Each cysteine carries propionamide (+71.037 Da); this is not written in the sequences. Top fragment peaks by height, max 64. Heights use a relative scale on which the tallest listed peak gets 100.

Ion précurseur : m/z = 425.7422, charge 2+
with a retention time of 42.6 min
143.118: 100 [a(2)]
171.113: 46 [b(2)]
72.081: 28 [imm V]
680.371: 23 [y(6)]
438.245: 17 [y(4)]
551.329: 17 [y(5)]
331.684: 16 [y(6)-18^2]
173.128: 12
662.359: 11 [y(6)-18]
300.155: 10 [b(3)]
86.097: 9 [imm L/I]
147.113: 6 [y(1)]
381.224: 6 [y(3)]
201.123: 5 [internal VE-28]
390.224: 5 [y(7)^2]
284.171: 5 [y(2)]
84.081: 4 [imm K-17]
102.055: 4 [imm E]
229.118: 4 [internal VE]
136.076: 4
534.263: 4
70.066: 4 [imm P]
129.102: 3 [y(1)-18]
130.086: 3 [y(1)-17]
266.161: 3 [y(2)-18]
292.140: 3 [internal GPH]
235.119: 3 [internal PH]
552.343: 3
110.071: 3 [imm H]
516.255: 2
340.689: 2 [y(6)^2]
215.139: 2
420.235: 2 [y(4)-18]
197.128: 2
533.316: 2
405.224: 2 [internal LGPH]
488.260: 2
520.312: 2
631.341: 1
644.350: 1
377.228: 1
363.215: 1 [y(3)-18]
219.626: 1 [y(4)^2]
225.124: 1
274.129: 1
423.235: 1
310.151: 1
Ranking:
1. AVELGPHK | 0.99
Modifications: none
Chemical formula: C38H63N11O11
Monoisotopic mass: 849.4709 Da
Precursor error: -1.2 ppm
Share of listed intensity explained: 89%
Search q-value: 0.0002
Protein's organism: Bos taurus
Precursor neutral mass: 849.470 Da
Peptide ends: one end was not made by the enzyme
Order taken from the database: none

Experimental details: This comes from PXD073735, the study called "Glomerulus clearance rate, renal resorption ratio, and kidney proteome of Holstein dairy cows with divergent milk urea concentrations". The biological source of the sample is Bos taurus. Cleavage enzyme: trypsin. Mass spectrometer: Q Exactive HF.